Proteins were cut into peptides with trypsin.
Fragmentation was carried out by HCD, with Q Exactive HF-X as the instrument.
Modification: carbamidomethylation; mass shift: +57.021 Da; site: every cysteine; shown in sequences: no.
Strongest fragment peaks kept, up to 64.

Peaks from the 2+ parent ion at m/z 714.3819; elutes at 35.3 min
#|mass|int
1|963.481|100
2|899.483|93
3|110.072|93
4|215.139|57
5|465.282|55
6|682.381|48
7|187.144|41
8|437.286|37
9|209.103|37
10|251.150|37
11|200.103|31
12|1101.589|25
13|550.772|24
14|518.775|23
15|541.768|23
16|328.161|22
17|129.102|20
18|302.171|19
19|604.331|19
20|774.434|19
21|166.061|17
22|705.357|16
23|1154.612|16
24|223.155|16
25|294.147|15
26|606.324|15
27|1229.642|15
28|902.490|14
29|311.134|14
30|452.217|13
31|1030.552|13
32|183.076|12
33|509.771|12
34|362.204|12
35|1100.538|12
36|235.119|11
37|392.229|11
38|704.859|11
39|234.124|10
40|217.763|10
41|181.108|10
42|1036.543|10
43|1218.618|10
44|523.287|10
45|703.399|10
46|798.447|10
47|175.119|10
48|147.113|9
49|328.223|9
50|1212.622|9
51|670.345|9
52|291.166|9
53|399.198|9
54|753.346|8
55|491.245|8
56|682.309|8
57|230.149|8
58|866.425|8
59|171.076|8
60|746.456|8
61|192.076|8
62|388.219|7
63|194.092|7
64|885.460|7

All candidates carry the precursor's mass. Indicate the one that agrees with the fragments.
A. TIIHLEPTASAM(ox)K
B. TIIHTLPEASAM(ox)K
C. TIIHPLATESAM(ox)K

C

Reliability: secure
Explained peaks:
- 110.07: Imm-H
- 129.10: y1-H2O
- 147.11: y1
- 187.14: a2
- 215.14: b2
- 230.15: y2-CH4SO
- 294.15: y2
- 328.22: b3
- 388.22: y4-CH4SO
- 437.29: a4
- 452.22: y4
- 465.28: b4
- 518.78: y10-CH4SO 2+
- 523.29: b10-H2O 2+
- 541.77: y10-H2O 2+
- 550.77: y10 2+
- 682.31: y6
- 682.38: precursor-CH4SO 2+
- 746.46: b7
- 753.35: y7
- 866.43: y8
- 899.48: y9-CH4SO
- 963.48: y9
- 1036.54: y10-CH4SO
- 1100.54: y10